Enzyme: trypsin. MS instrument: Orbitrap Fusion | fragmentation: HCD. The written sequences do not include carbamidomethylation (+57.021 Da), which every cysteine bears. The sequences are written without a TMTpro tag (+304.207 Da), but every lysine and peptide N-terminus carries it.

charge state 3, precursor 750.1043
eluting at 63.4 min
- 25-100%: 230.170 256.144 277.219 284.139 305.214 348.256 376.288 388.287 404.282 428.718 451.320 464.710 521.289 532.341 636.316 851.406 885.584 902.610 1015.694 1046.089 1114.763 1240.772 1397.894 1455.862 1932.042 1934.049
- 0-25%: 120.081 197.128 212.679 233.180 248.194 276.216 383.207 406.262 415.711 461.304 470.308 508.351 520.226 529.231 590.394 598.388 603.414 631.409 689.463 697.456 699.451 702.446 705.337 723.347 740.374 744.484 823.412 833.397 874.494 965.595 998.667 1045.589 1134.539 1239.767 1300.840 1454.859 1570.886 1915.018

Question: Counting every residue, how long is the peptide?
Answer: The peptide has 14 residues.

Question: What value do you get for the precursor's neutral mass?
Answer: The expression (m/z − 1.00728) × 3 evaluates to 2247.291 Da.

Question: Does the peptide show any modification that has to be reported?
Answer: Nope.

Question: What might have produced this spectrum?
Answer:
1. TDDSQPWVLPVVRK (near certain, 99%)

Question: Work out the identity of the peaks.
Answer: b5 851.41, y5 902.61, y9 1397.89, b3 636.32, y1 451.32, cleaved tag 305.21, y6 1015.69, b2 521.29, y5-17 885.58, y7 1114.76, int PWV 383.21, b4 723.35, y9(2+) 699.45, b1 406.26, a5 823.41, y8 1300.84, b5-18 833.40, y3-17 689.46, y6(2+) 508.35, b4-18 705.34, y6-17 998.67, b7 1134.54, y2-17 590.39